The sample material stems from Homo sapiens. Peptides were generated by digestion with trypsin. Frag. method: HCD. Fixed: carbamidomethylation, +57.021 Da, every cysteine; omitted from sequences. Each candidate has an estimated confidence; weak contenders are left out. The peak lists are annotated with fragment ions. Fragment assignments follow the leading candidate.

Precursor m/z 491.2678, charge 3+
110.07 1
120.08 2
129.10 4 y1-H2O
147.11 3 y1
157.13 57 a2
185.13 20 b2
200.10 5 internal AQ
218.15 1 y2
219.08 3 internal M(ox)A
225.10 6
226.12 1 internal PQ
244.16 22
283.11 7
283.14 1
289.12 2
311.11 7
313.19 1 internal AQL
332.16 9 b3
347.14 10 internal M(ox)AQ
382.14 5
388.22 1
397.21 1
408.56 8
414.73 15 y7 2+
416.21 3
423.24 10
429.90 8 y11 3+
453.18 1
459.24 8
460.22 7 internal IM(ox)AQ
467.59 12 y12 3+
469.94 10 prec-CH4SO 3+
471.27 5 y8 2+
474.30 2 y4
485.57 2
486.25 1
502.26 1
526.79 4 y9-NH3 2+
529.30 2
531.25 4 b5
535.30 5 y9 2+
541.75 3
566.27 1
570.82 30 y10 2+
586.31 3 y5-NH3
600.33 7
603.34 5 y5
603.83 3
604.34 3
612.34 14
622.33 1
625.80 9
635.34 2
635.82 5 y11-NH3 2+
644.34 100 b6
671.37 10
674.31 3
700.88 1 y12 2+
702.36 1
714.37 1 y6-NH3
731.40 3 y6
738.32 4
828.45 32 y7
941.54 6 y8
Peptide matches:
#1 AIM(ox)AQLPQEQKAK (prob. 99%)
Cleavages seen: 11 of 12 | Source protein: Catenin alpha-1 (CTNNA1, P35221) | Neutral mass: 1470.782 Da